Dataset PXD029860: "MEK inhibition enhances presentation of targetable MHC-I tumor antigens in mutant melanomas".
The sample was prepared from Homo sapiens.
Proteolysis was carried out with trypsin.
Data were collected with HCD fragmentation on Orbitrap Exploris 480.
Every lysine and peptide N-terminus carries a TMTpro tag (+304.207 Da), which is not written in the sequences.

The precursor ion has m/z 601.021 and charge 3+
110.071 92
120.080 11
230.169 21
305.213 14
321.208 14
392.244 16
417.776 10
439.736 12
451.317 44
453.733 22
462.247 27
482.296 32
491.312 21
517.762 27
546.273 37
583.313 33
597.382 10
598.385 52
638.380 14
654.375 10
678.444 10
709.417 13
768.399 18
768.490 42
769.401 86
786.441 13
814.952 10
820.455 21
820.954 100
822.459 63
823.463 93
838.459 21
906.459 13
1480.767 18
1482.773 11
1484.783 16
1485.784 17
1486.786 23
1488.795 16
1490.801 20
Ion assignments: 120.080 = immonium F; 305.213 = intact tag; 392.244 = b1; 417.776 = y4(2+); 451.317 = y1; 482.296 = y5(2+); 491.312 = b2; 638.380 = b3; 678.444 = y3; 709.417 = b4; 820.455 = b5-H2O; 838.459 = b5
Ranking:
1) SVFAEERNLK	0.99
Modified residues: only the fixed ones | Chemical formula: C68[13C]14H135N17[15N]4O23 | Theoretical neutral mass: 1800.0391 Da | Share of listed intensity explained: 20% | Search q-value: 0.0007 | Termini: one end was not made by the enzyme